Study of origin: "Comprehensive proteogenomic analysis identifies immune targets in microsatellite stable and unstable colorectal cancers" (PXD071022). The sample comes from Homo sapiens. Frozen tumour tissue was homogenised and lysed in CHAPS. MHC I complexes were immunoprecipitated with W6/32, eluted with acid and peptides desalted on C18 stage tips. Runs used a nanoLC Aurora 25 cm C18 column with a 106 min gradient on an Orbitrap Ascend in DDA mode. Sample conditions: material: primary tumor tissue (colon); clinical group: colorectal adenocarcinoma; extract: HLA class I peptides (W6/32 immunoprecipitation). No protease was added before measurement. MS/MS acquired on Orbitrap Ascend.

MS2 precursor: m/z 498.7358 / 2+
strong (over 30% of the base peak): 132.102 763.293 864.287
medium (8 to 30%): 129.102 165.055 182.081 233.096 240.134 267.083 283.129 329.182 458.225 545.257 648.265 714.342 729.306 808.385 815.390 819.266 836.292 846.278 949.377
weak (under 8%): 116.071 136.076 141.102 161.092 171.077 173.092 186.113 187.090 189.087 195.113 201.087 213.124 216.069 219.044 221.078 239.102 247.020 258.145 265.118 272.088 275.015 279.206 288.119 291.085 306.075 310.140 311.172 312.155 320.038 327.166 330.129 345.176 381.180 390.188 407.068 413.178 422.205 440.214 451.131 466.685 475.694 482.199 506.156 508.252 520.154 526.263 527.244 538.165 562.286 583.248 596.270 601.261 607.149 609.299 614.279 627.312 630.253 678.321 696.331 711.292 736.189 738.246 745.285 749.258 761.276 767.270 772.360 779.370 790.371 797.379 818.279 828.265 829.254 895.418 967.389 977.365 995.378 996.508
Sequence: TSSSHTLTY (90%)
Formula: C42H65N11O17
Theoretical neutral mass: 995.4560 Da
Mass error: +1.1 ppm
Bond coverage: 5 of 8
Measured neutral mass: 995.457 Da
Annotated peaks:
  136.08 Imm-Y
  161.09 a2
  171.08 b2-H2O
  182.08 y1
  189.09 b2
  265.12 y2-H2O
  283.13 y2
  482.20 b5-H2O
  583.25 b6-H2O
  601.26 b6
  696.33 b7-H2O
  714.34 b7
  790.37 y7-H2O
  797.38 b8-H2O
  808.39 y7
  815.39 b8
  895.42 y8